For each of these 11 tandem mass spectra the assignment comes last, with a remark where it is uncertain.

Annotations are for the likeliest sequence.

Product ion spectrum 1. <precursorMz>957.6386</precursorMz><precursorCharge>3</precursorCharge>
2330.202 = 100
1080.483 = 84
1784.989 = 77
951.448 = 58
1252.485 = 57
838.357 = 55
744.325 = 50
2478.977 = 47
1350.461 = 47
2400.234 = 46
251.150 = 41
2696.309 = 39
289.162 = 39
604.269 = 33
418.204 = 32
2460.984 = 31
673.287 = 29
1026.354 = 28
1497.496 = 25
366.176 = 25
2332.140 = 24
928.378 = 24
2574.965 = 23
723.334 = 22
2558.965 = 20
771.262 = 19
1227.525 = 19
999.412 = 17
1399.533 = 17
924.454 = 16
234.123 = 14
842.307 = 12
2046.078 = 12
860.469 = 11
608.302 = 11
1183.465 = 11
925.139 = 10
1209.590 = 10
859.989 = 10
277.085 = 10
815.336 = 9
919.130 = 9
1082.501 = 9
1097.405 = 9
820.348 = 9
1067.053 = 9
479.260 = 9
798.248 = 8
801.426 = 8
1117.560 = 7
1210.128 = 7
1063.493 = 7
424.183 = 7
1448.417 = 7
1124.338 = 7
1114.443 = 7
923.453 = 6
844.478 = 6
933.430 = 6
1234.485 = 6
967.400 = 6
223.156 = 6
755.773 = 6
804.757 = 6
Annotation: b(9) 1080.483; b(8) 951.448; b(7) 838.357; y(8)-H3PO4 744.325; b(2) 251.150; y(3) 289.162; y(6) 604.269; y(4) 418.204; y(7)-H3PO4 673.287; y(10)-H3PO4 1026.354; b(3) 366.176; b(6) 723.334; y(7) 771.262; b(10) 1227.525; y(8) 842.307; b(5) 608.302; int. EM[Oxidation] 277.085; y(11)-H3PO4 1097.405; b(7)-H2O 820.348; b(4) 479.260; y(10) 1124.338; a(8) 923.453; b(8)-H2O 933.430; a(2) 223.156
Match: IHDLEDDLEM[Oxidation]S[Phospho]S[Phospho]DAS[Phospho]DAS[Phospho]GEEGGR, fairly high
Formula: C99H159N29O60P4S
Calculated mass: 2869.8953 Da
Intensity explained: 43%
Source protein: General transcription factor IIF subunit 1 (GTF2F1, P35269)

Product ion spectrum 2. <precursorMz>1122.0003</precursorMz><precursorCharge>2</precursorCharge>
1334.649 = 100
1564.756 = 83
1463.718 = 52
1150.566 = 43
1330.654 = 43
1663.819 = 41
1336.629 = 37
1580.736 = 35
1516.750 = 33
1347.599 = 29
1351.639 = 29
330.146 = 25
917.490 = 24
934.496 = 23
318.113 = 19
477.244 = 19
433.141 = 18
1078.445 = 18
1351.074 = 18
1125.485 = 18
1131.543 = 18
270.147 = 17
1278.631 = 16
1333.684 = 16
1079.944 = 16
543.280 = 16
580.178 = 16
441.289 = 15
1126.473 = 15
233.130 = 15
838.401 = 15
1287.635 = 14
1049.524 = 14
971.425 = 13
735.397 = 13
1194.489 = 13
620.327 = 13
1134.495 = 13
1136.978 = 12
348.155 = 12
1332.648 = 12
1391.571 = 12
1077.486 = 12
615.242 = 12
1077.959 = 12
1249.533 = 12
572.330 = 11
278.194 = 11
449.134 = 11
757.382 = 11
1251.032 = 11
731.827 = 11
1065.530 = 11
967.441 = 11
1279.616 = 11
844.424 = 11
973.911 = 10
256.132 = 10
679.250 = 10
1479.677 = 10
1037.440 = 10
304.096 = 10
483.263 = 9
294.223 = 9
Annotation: y(13) 1564.756; y(12) 1463.718; y(9) 1150.566; y(14) 1663.819; y(7) 934.496; int. MGE 318.113; b(4) 433.141; y(10) 1278.631; b(5) 580.178; y(3) 441.289; y(8) 1049.524; y(5) 735.397; b(11) 1194.489; y(4) 572.330; b(6) 679.250; b(3) 304.096; y(2) 294.223
Match: DMGEM[Oxidation]VTQGQTDAQYMFLR[Label:13C(6)], fairly high
Formula: C87[13C]6H145N25O33S3
Calculated mass: 2241.9800 Da
Intensity explained: 32%
Source protein: Spectrin beta chain, non-erythrocytic 1 (SPTBN1, Q01082)

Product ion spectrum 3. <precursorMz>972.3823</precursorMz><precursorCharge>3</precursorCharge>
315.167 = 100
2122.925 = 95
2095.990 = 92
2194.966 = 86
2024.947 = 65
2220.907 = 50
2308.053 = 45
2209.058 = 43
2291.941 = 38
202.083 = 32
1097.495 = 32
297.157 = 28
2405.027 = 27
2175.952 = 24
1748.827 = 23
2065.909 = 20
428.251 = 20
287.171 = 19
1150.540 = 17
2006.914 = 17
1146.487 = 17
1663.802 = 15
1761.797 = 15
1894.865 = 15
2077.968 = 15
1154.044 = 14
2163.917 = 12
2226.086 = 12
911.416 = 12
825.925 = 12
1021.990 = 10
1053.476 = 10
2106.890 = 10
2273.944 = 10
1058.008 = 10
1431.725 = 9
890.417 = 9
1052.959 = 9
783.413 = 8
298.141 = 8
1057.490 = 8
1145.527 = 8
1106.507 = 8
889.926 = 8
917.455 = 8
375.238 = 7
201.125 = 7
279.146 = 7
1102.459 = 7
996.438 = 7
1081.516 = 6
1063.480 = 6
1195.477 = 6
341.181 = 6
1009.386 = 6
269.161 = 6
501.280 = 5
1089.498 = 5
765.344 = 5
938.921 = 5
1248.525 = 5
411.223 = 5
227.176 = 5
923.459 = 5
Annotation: b(3) 315.167; b(2) 202.083; b(3)-H2O 297.157; b(4) 428.251; a(3) 287.171; y(8)-H3PO4 911.416; b(3)-NH3 298.141; y(3) 375.238; y(10)-H3PO4 1081.516; y(22)-H3PO4^2 1195.477; y(8) 1009.386; y(5)-H3PO4 501.280; y(11)-H3PO4 1248.525; b(4)-NH3 411.223
Match: NSLLAGGDDDTMS[Phospho]VIS[Phospho]GIS[Phospho]SRGS[Phospho]TVR, very low; or NSLLAGGDDDTMS[Phospho]VIS[Phospho]GISS[Phospho]RGS[Phospho]TVR, very low; or NSLLAGGDDDT[Phospho]MSVIS[Phospho]GIS[Phospho]SRGS[Phospho]TVR, very low; or NSLLAGGDDDT[Phospho]MSVIS[Phospho]GISS[Phospho]RGS[Phospho]TVR, very low
The fragments leave the site open.

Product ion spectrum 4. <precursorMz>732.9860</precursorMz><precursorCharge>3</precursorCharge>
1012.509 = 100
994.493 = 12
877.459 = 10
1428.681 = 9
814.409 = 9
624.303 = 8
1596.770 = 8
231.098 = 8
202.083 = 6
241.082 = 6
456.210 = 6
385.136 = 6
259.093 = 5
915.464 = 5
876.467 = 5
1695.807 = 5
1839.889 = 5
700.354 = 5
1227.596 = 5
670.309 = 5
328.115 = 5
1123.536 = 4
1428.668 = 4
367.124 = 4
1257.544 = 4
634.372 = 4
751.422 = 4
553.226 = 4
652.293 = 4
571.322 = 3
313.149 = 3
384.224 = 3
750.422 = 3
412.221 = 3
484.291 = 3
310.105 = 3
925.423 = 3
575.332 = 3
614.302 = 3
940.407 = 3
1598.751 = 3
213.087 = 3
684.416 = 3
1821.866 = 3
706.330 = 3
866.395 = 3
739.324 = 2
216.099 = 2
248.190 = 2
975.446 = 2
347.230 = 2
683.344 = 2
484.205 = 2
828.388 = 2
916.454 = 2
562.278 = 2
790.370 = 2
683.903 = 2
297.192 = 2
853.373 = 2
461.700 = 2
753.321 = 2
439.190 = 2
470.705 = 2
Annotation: y(9) 1012.509; y(9)-H2O 994.493; y(7) 814.409; y(15)-H2O 1596.770; a(2) 231.098; int. SN 202.083; b(2)-H2O 241.082; b(4)-H3PO4 385.136; b(2) 259.093; y(8) 915.464; y(16)-H2O 1695.807; y(18)-H3PO4 1839.889; y(6) 700.354; y(11) 1227.596; b(7)-H3PO4 670.309; b(3)-H3PO4 328.115; y(10)-NH3 1123.536; y(13) 1428.668; y(5) 571.322; int. SQP 313.149; y(4) 484.291; y(11)^2 614.302; y(13)-NH3^2 706.330; int. SQ 216.099; y(3) 347.230; y(6)-NH3 683.344; b(5)-H3PO4 484.205; y(10)-NH3^2 562.278
Match: EES[Phospho]GVSVSNSQPTNESHSIK isolated at M+1, low; or EESGVS[Phospho]VSNSQPTNESHSIK isolated at M+1, low
The fragments leave the site open.
Source protein: Equilibrative nucleoside transporter 1 (SLC29A1, Q99808)

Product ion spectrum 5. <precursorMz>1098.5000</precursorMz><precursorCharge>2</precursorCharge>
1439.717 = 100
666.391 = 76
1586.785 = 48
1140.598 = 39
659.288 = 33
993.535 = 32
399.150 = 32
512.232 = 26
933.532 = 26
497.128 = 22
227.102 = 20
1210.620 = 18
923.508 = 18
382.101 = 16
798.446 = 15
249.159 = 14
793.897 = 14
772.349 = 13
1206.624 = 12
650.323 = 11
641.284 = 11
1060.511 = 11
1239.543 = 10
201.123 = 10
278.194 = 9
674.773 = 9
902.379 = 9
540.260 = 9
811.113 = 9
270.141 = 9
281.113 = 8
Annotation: y(13) 1439.717; y(6) 666.391; y(14) 1586.785; y(10) 1140.598; y(9) 993.535; b(4)-H3PO4 399.150; b(5)-H3PO4 512.232; b(4) 497.128; int. EP 227.102; b(3) 382.101; y(14)^2 793.897; int. SL 201.123
Match: S[Phospho]DVDIFPSDFPTEPPSLPR, fairly high
Formula: C96H143N22O35P
Calculated mass: 2194.9824 Da
Intensity explained: 63%
Source protein: DNA topoisomerase 2-beta (TOP2B, Q02880)

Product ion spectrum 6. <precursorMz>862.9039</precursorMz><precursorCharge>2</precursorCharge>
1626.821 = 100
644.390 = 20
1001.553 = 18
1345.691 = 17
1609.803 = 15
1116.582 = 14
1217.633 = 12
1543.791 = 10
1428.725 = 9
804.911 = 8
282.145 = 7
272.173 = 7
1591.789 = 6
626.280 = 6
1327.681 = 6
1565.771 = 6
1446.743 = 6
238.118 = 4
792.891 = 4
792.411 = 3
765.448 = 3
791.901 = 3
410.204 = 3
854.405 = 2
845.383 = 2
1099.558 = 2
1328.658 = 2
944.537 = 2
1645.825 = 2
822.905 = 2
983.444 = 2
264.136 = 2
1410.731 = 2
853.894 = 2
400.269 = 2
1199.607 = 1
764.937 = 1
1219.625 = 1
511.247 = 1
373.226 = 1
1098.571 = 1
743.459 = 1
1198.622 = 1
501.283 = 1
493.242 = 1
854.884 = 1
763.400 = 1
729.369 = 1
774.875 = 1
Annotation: y(5) 644.390; y(9) 1001.553; y(10) 1116.582; y(13)-H3PO4 1428.725; b(3)-H2O 282.145; y(2) 272.173; b(6)-H3PO4 626.280; y(12)-H3PO4 1327.681; b(4)-H2O 410.204; y(10)-NH3 1099.558; y(8) 944.537; b(10)-H3PO4 983.444; p-H2O^2 853.894; y(3) 400.269; y(11)-H3PO4 1199.607; b(5)-H3PO4 511.247; int. PFK 373.226; y(10)-H2O 1098.571; y(6) 743.459; y(9)^2 501.283; y(14)-H3PO4^2 763.400
Match: TPTQT[Phospho]N[Deamidated]GSNVPFKPR, fairly high
Formula: C71H114N21O27P
Calculated mass: 1723.7931 Da
Intensity explained: 33%
Source protein: General transcription factor II-I (GTF2I, P78347)

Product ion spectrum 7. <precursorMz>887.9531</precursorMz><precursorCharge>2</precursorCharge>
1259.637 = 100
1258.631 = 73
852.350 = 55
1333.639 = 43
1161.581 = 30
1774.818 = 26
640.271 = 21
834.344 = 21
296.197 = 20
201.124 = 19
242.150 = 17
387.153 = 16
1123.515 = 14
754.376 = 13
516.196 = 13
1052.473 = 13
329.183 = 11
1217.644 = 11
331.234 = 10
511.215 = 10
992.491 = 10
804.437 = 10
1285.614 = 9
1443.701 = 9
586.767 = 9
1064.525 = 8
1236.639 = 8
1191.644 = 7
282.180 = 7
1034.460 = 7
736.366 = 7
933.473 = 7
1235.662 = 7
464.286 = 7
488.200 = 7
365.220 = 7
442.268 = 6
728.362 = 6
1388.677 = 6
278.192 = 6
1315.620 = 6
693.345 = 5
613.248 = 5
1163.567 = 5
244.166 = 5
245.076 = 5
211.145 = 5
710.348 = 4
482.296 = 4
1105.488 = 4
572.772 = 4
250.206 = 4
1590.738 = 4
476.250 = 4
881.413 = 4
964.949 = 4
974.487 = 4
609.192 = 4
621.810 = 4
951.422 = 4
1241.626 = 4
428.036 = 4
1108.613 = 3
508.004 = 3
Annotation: none made
Match: not identified

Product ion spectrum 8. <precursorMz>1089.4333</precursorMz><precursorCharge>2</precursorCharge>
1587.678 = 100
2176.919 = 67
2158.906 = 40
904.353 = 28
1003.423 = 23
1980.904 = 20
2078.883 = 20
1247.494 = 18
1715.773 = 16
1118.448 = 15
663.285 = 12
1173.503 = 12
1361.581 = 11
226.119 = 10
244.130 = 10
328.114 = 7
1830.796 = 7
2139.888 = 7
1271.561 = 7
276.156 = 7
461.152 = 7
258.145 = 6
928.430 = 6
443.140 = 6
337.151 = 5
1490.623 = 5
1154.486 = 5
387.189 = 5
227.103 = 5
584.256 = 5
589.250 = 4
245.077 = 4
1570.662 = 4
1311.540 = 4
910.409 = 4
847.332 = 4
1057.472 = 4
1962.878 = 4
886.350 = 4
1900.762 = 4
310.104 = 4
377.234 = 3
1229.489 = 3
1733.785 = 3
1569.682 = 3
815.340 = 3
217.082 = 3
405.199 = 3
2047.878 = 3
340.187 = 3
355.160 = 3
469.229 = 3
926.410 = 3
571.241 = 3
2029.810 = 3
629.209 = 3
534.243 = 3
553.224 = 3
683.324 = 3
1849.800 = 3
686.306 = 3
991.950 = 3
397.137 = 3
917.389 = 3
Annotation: y(9)-H3PO4 1003.423; b(10)-H2O 1173.503; y(2) 276.156; y(2)-H2O 258.145; y(15)^2 886.350; y(16) 1900.762; y(10) 1229.489; y(17) 2047.878; y(17)-H2O 2029.810; y(5) 629.209
Match: EFEENGLEKDLDEEGS[Phospho]EK isolated at M+1, low; or EFEEN[Deamidated]GLEKDLDEEGS[Phospho]EK, very low
A deamidated peptide is hard to tell from a heavier isotope of the unmodified one.

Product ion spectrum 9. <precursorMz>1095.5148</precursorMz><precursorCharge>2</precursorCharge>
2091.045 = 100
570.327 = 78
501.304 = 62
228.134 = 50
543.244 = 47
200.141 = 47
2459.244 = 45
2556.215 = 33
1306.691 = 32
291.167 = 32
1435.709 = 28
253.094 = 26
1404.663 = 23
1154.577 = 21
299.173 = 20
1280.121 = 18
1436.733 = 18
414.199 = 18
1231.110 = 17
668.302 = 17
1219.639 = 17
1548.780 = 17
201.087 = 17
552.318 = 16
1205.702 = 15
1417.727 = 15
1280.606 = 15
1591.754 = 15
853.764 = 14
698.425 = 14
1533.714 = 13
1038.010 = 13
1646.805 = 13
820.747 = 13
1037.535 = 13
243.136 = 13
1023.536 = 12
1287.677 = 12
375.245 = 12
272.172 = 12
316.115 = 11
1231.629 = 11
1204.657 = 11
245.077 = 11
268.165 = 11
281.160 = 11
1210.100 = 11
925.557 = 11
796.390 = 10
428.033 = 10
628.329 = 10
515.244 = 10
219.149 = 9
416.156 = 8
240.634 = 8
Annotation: y(6)-H3PO4 570.327; y(5) 501.304; b(2) 228.134; b(5) 543.244; a(2) 200.141; y(12)-H3PO4 1306.691; y(3) 291.167; y(13)-H3PO4 1435.709; y(12) 1404.663; y(10) 1154.577; b(3) 299.173; b(4) 414.199; y(6) 668.302; y(11)-H3PO4 1219.639; y(7)-H3PO4 698.425; y(13) 1533.714; y(18)^2 1038.010; y(14) 1646.805; int. EI 243.136; y(9) 1023.536; int. ADE 316.115; int. DE 245.077; int. PLG 268.165; b(3)-H2O 281.160; y(9)-H3PO4 925.557; y(7) 796.390; a(5) 515.244
Match: NLADEIESYMNLKS[Phospho]PLGSK isolated at M+1, high
Formula: C91H150N23O35PS
Calculated mass: 2188.0123 Da
Intensity explained: 55%
Source protein: DENN domain-containing protein 4C (DENND4C, Q5VZ89)

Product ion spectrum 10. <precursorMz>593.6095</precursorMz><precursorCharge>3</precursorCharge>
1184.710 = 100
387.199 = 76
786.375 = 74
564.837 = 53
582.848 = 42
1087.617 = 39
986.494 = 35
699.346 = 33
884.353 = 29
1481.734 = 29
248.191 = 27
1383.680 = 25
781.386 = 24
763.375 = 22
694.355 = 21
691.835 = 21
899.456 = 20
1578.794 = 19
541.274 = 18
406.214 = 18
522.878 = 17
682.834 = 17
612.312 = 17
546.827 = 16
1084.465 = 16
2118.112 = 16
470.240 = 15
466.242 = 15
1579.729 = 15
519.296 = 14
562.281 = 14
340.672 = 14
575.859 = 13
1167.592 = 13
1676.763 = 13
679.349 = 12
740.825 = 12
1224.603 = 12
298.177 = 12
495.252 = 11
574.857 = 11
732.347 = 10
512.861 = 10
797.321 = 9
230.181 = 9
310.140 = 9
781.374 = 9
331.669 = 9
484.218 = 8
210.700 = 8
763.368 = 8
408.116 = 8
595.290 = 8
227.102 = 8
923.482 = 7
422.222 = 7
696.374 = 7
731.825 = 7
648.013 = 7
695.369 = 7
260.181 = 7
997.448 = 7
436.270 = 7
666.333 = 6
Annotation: y(3) 387.199; y(8)-H3PO4 786.375; y(10)-H3PO4 986.494; y(7)-H3PO4 699.346; y(8) 884.353; y(15)-H3PO4 1481.734; b(8) 781.386; b(8)-H2O 763.375; b(7) 694.355; y(14)-H3PO4^2 691.835; y(9)-H3PO4 899.456; y(16)-H3PO4 1578.794; y(5)-H3PO4 541.274; y(6)-H3PO4 612.312; y(10) 1084.465; y(4)-H3PO4 470.240; y(15) 1579.729; y(11)-H3PO4^2 562.281; y(16) 1676.763; y(14)^2 740.825; y(12)-H3PO4 1224.603; b(3) 298.177; y(7) 797.321; y(14)-H2O^2 731.825; y(9) 997.448
Match: TPVASTHSISSAAT[Phospho]PDR isolated at M+1, high
Formula: C70H117N22O30P
Calculated mass: 1776.8044 Da
Intensity explained: 47%
Source protein: MAP/microtubule affinity-regulating kinase 3 (MARK3, P27448)

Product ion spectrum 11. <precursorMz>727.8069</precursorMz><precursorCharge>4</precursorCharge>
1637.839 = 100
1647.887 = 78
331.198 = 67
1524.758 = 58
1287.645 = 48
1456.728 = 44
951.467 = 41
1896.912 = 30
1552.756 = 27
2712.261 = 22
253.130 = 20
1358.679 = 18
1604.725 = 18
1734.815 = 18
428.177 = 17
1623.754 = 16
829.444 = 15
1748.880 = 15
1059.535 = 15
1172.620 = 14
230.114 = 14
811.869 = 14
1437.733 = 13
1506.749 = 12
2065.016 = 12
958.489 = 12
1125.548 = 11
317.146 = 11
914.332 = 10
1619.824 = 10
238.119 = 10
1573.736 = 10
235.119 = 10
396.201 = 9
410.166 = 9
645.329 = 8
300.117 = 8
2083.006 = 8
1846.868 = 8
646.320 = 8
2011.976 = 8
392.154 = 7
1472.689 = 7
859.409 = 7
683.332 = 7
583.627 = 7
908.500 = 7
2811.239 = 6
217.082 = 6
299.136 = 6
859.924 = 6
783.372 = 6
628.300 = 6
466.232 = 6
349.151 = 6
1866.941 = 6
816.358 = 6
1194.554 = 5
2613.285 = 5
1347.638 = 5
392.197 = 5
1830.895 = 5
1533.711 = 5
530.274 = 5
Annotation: none made
Match: not identified

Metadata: Biological source: Homo sapiens. SDS/TCEP lysis, SP3 digestion with Lys-C/trypsin, TiO2 then Fe-NTA phosphopeptide enrichment, high-pH C18 fractionation into 12 concatenated fractions; SILAC (light/medium/heavy) analysed on Q Exactive HF-X. Enzyme used for proteolysis: trypsin. Instrument = Q Exactive HF-X. Charge deconvolution was applied to those fragments whose charge was readable.